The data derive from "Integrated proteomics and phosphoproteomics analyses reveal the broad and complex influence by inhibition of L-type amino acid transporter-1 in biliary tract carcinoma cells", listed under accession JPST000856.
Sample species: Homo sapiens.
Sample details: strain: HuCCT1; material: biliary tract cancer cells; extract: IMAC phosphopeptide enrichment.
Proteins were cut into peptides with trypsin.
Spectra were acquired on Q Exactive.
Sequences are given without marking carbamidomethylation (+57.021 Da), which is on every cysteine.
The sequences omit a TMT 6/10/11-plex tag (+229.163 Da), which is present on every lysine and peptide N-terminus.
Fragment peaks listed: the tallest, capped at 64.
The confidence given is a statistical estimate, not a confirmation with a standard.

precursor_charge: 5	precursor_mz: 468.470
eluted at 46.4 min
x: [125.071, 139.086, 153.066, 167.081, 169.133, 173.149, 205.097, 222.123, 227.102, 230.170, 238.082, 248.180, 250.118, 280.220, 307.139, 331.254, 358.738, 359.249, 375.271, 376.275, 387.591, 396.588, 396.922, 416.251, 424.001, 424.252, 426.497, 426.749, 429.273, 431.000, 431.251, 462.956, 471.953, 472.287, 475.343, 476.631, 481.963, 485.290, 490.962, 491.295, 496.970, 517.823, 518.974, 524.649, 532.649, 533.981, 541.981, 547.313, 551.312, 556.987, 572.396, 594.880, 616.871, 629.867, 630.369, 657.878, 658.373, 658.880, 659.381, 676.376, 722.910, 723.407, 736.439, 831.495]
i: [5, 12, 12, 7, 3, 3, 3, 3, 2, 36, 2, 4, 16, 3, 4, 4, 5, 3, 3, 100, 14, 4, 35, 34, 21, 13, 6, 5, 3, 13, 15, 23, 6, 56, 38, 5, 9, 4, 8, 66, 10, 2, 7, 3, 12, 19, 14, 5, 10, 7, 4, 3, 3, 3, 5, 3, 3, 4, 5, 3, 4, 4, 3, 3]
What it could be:
1) KEDKPEGQS(+79.97)PVK (99%)
Chemical formula: C89[13C]16H177N20[15N]4O32P
Intensity explained: 55%
Source protein: (E3-independent) E2 ubiquitin-conjugating enzyme (UBE2O, Q9C0C9)
Location: 888-899
Species: Homo sapiens
Neutral mass: 2337.314 Da
Fragment annotation:
y1+ 376.28
b7+++ 491.30
b6+++ 472.29
y2+ 475.34
intact tag 230.17
b4+++ 396.92
b3++ 416.25
b8+++ 533.98
b2++ 358.74
y3+ 572.40
b5+++ 429.27
b3+ 831.50
y1-NH3+ 359.25
b7++ 736.44
b4++ 594.88
PE internal 227.10